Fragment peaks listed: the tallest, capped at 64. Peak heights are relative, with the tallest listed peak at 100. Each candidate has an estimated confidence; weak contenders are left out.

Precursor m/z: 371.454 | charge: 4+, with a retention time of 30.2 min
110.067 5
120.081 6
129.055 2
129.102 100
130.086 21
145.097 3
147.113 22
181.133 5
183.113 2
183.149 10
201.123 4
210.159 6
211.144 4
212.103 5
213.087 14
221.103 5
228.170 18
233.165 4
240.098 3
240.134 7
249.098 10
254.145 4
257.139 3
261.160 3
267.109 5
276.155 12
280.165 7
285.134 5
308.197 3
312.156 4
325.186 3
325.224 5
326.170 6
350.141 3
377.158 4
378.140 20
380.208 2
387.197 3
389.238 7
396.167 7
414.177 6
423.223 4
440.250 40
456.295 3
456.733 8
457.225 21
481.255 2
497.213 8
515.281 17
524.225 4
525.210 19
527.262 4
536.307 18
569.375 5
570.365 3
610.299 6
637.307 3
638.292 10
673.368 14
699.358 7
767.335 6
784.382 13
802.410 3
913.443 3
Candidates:
* KVPDLQEHFIEK, probability 99%
Modifications: none; Theoretical neutral mass: 1481.7878 Da; Bonds covered: 9 of 11; Protein: AP-1 complex subunit gamma (SMACR_04465, A0A8S8ZWY4); Position in protein: 166-177; Measured neutral mass: 1481.787 Da
Marked peaks:
immonium F 120.08
y1-H2O 129.10
y1-NH3 130.09
y1 147.11
b2-H2O 210.16
b2-NH3 211.14
b2 228.17
y2 276.16
b3-NH3 308.20
internal-VPD 312.16
b3 325.22
internal-PDL 326.17
y3 389.24
internal-EHF-H2O 396.17
internal-EHF 414.18
b4-NH3 423.22
b4 440.25
y7-H2O²⁺ 456.73
y7-NH3²⁺ 457.23
internal-EHFI 527.26
y4 536.31
y5 673.37
y6 802.41
y7-NH3 913.44

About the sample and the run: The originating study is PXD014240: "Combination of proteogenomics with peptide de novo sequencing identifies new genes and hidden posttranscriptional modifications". The sample was obtained from Sordaria macrospora. Experimental condition: strain: R19027 (wild type); genotype: wild type; genome: PRJNA391581; material: mycelium; time: 7 days; medium: BMM liquid medium; method: trypsin digestion, pH 8. The peptides come from proteins digested with trypsin.